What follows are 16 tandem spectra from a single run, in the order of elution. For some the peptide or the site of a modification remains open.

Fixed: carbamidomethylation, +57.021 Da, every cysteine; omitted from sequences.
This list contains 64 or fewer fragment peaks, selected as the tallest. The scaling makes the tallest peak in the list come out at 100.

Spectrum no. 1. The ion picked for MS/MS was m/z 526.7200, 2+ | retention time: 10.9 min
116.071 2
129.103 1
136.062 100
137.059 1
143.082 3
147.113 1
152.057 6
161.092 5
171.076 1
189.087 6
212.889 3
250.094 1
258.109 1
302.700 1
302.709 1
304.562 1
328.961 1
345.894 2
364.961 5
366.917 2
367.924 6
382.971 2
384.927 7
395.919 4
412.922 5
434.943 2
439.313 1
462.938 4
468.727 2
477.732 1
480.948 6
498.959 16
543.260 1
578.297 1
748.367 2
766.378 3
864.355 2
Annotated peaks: y1 +K = 147.11; y7 = 864.36; b2 +ST = 189.09; y1-H2O = 129.10; y5-H3PO4 = 578.30; y7-H3PO4 = 766.38; b2-H2O = 171.08; b3-H2O = 258.11; a2 = 161.09; parent-H3PO4(2+) = 477.73
Possible identities:
1. STSTSS(ph)M(ox)KK | 35%
2. STS(ph)TSSM(ox)KK | 25%
3. STSTS(ph)SM(ox)KK | 25%
4. STST(ph)SSM(ox)KK | 5%
Localization is not certain.

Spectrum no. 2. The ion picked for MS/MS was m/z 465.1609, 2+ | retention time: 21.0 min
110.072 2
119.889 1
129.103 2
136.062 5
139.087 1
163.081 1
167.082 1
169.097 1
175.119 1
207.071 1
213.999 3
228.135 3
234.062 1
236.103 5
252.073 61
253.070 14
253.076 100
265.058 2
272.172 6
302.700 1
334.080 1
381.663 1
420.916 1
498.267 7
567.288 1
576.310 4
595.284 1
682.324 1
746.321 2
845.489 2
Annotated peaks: y1 +R = 175.12; y2 +P = 272.17; y4 +PE = 498.27; y6(2+) +PS(ph) = 381.66; b2 +S(ph)P = 265.06; y5-H3PO4 = 567.29; b2-H3PO4 = 167.08; b3-H3PO4 = 334.08
Possible identities:
1. S(ph)PS(ph)PEPR | 90%

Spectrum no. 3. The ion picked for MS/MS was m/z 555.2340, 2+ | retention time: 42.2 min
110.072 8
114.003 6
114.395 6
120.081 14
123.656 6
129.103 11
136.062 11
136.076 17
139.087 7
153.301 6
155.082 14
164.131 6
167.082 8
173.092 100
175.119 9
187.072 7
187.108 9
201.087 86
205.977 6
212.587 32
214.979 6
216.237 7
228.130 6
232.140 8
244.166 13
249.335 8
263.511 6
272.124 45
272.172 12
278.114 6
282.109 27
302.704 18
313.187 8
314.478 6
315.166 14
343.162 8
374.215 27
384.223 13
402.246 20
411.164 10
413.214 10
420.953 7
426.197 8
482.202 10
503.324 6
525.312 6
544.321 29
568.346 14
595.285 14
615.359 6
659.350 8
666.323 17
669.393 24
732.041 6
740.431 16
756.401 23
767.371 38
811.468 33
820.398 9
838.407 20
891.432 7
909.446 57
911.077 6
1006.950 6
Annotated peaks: y1 +R = 175.12; y2 +G = 232.14; y4 +AA = 374.22; y6 +GL = 544.32; y7 +D = 659.35; y8 +P = 756.40; b2 +AD = 187.07; y9-H3PO4(2+) = 413.21
Possible identities:
1. ADS(ph)PDGLAAGR | 90%

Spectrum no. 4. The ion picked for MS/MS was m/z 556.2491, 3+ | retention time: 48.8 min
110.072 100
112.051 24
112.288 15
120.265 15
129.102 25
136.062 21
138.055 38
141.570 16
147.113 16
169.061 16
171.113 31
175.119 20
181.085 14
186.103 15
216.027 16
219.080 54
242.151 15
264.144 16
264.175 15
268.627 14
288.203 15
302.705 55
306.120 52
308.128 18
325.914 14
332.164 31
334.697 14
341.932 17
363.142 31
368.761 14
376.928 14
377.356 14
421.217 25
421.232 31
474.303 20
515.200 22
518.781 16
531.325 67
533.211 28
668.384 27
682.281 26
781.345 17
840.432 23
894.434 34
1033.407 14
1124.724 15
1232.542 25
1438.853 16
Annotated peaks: y1 +R = 175.12; y4 +SLV = 474.30; y5 +G = 531.33; y6 +H = 668.38; y6(2+) = 334.70; y8 +GD = 840.43; y10(2+) +PV = 518.78; b2 +(pyro)-QG = 169.06; b3 +H = 306.12; b4 +G = 363.14; b6-H3PO4 = 533.21; imm. H = 110.07
Possible identities:
1. (pyro)-QGHGTS(ph)PVGDHGSLVR | 80%
2. (pyro)-QGHGT(ph)SPVGDHGSLVR | 15%
Localization is not certain.

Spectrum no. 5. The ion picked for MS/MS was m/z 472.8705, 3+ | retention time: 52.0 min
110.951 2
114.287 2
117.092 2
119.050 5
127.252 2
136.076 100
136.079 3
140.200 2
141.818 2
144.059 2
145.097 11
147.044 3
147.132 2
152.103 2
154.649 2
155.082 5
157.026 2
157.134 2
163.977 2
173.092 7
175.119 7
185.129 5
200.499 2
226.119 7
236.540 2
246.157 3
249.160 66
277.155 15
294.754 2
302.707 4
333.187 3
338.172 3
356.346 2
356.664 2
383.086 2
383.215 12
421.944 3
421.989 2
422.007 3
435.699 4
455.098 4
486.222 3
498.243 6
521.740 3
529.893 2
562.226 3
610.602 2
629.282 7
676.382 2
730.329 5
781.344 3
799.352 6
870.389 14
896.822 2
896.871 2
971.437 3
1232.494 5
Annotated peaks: y1 +R = 175.12; y2 +A = 246.16; y3 +H = 383.22; y4 +D = 498.24; y5 +M = 629.28; y6 +T = 730.33; b2 +YL = 277.16; y6-H2O(2+) = 356.66; y7-H3PO4 = 799.35; y8-H3PO4 = 870.39; y8-H3PO4(2+) = 435.70; y9-H3PO4 = 971.44; y9-H3PO4(2+) = 486.22; y10-H3PO4(2+) = 521.74; a2 = 249.16; int(AT-CO) = 145.10; int(AT-H2O) = 155.08; int(LA-CO) = 157.13; int(AT) = 173.09; int(LA) = 185.13; imm. Y = 136.08
Possible identities:
1. YLATAS(ph)TMDHAR | 85%
2. YLATAST(ph)MDHAR | 15%
Localization is not certain.

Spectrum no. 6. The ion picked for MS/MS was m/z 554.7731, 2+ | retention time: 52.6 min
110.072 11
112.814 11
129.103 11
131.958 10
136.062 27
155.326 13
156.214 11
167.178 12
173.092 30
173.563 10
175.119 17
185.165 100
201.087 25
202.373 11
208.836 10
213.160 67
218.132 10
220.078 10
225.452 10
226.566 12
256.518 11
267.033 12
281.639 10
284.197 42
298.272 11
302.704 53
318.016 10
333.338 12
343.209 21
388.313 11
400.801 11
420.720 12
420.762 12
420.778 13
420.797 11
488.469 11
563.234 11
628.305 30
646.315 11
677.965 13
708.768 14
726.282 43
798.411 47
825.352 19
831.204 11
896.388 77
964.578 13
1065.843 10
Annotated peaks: y1 +R = 175.12; y3 +PA = 343.21; y6 +TDS(ph) = 726.28; y7 +V = 825.35; y8 +A = 896.39; b2 +VL = 213.16; b3 +A = 284.20; y6-H3PO4 = 628.31; y8-H3PO4 = 798.41; a2 = 185.17
Possible identities:
1. VLAVTDS(ph)PAR | 90%
2. VLAVT(ph)DSPAR | 10%
Localization is not certain.

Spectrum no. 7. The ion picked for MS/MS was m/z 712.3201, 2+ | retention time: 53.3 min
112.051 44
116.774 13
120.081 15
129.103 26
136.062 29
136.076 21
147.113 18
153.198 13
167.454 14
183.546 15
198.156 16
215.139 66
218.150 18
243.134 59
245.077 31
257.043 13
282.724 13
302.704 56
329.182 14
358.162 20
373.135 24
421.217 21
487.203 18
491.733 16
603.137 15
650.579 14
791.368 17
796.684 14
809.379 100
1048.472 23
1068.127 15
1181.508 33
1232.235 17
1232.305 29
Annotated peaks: y1 +K = 147.11; y7 = 809.38; y10 +DEQ = 1181.51; b2 +LE = 243.13; b3 +D = 358.16; b4 +E = 487.20; y1-H2O = 129.10; y7-H2O = 791.37; y9-H2O = 1048.47; a2 = 215.14; int(ED) = 245.08; int(DEQ) = 373.14
Possible identities:
1. LEDEQPSTLS(ph)PK | 75%
2. LEDEQPST(ph)LSPK | 10%
3. LEDEQPS(ph)TLSPK | 5%
Localization is not certain.

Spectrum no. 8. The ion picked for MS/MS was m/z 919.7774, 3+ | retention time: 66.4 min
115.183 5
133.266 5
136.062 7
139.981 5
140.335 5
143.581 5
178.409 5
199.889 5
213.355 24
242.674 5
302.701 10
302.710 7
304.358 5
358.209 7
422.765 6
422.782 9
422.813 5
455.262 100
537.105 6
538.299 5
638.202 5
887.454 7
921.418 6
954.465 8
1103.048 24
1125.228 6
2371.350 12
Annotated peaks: y3 +PNK = 358.21; y4 +P = 455.26; b19(2+) = 954.47; y5-H3PO4 = 538.30; b22-H3PO4(2+) = 1103.05
Possible identities:
1. DGIARPEEGRPVVSGTGNDITT(ph)PPNK | 55%

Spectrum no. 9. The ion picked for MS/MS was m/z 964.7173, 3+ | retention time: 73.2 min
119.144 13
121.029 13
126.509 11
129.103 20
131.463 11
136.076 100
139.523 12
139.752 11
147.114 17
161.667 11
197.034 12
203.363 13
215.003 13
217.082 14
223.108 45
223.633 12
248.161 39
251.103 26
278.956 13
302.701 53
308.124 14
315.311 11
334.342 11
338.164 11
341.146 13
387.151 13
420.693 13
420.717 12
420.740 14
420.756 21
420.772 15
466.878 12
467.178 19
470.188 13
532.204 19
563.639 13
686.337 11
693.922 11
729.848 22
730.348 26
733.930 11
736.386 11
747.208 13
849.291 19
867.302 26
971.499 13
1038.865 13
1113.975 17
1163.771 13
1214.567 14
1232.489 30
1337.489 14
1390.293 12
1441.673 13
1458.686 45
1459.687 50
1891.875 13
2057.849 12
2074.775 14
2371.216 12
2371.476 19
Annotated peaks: y1 +K = 147.11; y2 +T = 248.16; y10 = 1214.57; y12 +PF = 1458.69; y12(2+) = 729.85; b2 +YS = 251.10; b4 +DT = 467.18; y1-H2O = 129.10; y12-NH3 = 1441.67; y19-H3PO4(2+) = 1113.98; b8-H3PO4 = 867.30; a2 = 223.11; int(PEN) = 341.15; int(PENE) = 470.19; imm. Y = 136.08; y12(2+) isotope = 730.35; y12 isotope = 1459.69
Possible identities:
1. YSDTTDS(ph)DPENEPFDEDQHTQITK | 85%

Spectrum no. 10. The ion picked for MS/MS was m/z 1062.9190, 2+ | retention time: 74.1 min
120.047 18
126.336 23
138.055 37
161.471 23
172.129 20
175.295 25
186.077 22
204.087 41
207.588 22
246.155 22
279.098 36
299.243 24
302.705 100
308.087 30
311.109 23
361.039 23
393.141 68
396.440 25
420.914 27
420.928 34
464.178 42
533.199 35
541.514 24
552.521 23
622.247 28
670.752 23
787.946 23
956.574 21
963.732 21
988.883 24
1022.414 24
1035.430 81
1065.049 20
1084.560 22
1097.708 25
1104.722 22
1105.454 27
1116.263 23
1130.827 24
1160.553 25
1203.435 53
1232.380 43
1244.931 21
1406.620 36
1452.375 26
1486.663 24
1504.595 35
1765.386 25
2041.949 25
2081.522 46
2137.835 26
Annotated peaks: y9 = 1035.43; b2 +DY = 279.10; b3 +N = 393.14; b4 +A = 464.18; b6 +SA = 622.25; b5-H2O = 533.20
Possible identities:
1. DYNASASTIS(ph)PPSSM(ox)EEDK | 60%
2. DYNASAS(ph)TISPPSSM(ox)EEDK | 15%
3. DYNASAST(ph)ISPPSSM(ox)EEDK | 15%
Localization is not certain.

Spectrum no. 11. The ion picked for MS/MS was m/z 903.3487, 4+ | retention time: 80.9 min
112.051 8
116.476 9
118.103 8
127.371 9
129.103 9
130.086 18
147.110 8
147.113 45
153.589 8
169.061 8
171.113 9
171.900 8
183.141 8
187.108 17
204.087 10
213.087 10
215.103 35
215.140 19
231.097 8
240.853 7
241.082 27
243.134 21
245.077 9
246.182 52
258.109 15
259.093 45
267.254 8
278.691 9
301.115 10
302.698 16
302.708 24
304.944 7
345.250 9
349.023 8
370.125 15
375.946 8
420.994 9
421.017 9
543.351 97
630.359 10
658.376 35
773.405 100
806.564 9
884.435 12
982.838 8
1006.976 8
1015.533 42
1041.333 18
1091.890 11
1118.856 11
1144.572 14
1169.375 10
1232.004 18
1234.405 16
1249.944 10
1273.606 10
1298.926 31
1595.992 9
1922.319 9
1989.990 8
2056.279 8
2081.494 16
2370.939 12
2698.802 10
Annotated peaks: y1 +K = 147.11; y2 +V = 246.18; y3 +V = 345.25; y5 +PT = 543.35; y6 +D = 658.38; y7 +D = 773.41; y9 +LE = 1015.53; y10 +E = 1144.57; y11 +E = 1273.61; b2 +VD = 215.10; b19(2+) = 1169.38; y1-H2O = 129.10; y1-NH3 = 130.09; y4-NH3(2+) = 215.14; y8-H2O = 884.44; a2 = 187.11; int(DP) = 213.09; int(EE-CO) = 231.10; int(EE-H2O) = 241.08; int(EL) = 243.13; int(DE) = 245.08; int(EQ) = 258.11; int(EE) = 259.09
Possible identities:
1. VDEEDSDEESHHDEMS(ph)EQEEELEDDPTVVK | 35%
2. VDEEDS(ph)DEESHHDEMSEQEEELEDDPTVVK | 30%
3. VDEEDSDEES(ph)HHDEMSEQEEELEDDPTVVK | 25%
Localization is not certain.

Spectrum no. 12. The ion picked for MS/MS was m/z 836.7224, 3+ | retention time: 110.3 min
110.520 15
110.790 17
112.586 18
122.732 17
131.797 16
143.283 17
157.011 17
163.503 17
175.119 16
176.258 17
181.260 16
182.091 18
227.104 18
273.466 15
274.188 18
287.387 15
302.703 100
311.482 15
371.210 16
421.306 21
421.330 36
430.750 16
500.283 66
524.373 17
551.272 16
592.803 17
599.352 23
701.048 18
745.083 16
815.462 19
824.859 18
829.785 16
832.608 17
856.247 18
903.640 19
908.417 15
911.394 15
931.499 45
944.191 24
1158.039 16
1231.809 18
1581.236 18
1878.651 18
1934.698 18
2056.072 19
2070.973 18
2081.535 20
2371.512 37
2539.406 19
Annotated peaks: y1 +R = 175.12; y2 +V = 274.19; y4 +PE = 500.28; y5 +V = 599.35; y8 +GFQ = 931.50
Possible identities:
1. VITTHTSGWDSS(ph)PGAGFQVPEVR | 30%
2. VITTHTSGWDS(ph)SPGAGFQVPEVR | 15%
3. VITTHTS(ph)GWDSSPGAGFQVPEVR | 5%
Localization is not certain.

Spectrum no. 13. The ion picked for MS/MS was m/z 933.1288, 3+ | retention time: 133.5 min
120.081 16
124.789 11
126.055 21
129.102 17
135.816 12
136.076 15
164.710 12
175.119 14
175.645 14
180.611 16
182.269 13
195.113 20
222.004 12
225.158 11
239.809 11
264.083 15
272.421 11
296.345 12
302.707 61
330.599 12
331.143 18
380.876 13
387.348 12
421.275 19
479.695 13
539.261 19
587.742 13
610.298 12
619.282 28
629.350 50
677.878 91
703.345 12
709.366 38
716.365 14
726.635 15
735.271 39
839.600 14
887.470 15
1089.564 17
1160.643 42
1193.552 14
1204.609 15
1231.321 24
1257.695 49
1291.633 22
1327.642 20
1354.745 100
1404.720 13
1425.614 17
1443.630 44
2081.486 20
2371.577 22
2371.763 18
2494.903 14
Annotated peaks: y1 +R = 175.12; y11 = 1160.64; y12 +P = 1257.70; y12(2+) = 629.35; y13 +P = 1354.75; y13(2+) = 677.88; b7 = 709.37; b14 = 1443.63; b14-H2O = 1425.61; int(PSPWA) = 539.26; imm. F = 120.08
Possible identities:
1. VAPSPWAPSS(ph)PTGQPPPGAQSSVVIFR | 40%
2. VAPSPWAPS(ph)SPTGQPPPGAQSSVVIFR | 10%
3. VAPSPWAPSSPT(ph)GQPPPGAQSSVVIFR | 5%
Localization is not certain.

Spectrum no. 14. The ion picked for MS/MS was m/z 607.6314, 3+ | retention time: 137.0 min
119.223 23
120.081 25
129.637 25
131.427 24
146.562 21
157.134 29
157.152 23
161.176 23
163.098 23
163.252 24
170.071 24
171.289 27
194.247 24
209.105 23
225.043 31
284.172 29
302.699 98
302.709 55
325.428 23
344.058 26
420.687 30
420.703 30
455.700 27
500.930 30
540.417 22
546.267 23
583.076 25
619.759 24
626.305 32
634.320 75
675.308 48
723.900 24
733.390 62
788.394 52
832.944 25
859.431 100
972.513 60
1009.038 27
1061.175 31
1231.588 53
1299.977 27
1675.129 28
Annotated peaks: y2 +HK = 284.17; y4 +DF = 546.27; y5 +E = 675.31; y6 +I = 788.39; y7 +A = 859.43; y8 +L = 972.51; imm. F = 120.08
Possible identities:
1. S(ph)SLDGPIVLAIEDFHK | 50%
2. SS(ph)LDGPIVLAIEDFHK | 35%
Localization is not certain.

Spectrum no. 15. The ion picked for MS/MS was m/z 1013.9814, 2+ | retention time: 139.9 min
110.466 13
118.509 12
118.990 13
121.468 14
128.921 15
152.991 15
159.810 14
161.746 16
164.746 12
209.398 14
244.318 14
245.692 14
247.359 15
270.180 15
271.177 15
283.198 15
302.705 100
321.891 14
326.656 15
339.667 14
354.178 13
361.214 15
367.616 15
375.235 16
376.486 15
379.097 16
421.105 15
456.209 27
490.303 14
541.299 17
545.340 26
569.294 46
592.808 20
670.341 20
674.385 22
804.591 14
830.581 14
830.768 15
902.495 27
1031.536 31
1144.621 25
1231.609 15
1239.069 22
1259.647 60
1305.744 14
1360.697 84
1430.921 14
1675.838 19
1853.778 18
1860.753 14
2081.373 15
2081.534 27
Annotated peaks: y3 +TVR = 375.24; y5 +GL = 545.34; y6 +E = 674.39; y8 +DI = 902.50; y9 +E = 1031.54; y10 +L = 1144.62; y11 +D = 1259.65; y12 +T = 1360.70; y15 +SDL = 1675.84; b5-H3PO4 = 456.21; b6-H3PO4 = 569.29; b7-H3PO4 = 670.34
Possible identities:
1. AS(ph)LSDLTDLEDIEGLTVR | 75%
2. ASLS(ph)DLTDLEDIEGLTVR | 20%
Localization is not certain.

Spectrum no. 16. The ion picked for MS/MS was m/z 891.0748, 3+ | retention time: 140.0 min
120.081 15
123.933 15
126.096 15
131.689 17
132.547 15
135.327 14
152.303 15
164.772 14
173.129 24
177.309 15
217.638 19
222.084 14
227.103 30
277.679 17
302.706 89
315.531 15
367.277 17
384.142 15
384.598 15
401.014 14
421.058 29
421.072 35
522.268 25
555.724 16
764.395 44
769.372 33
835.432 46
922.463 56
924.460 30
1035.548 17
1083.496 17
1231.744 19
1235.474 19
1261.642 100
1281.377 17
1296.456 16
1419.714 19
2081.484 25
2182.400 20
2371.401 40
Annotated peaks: y4 = 522.27; y6 +LE = 764.40; y7 +A = 835.43; y8 +S = 922.46; y9 +L = 1035.55; y11 +PE = 1261.64; y13 +AS = 1419.71; b8-H3PO4 = 769.37; b12-H3PO4 = 1083.50; imm. F = 120.08
Possible identities:
1. LS(ph)LESEGAGEGAAASPELSALEEAFR | 50%
2. LSLES(ph)EGAGEGAAASPELSALEEAFR | 40%
Localization is not certain.

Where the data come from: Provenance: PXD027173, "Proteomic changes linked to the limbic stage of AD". Biological source: Homo sapiens. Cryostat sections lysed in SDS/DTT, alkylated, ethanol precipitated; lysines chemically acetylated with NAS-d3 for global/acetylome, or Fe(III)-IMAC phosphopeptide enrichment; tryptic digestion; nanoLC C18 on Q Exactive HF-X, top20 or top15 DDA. Experimental condition: material: brain tissue, CA1 field of hippocampus; clinical group: Alzheimer's disease (Braak stage III-IV); extract: Fe(III)-IMAC phosphopeptide enrichment. Digestion protease: trypsin. Fragmentation used: HCD.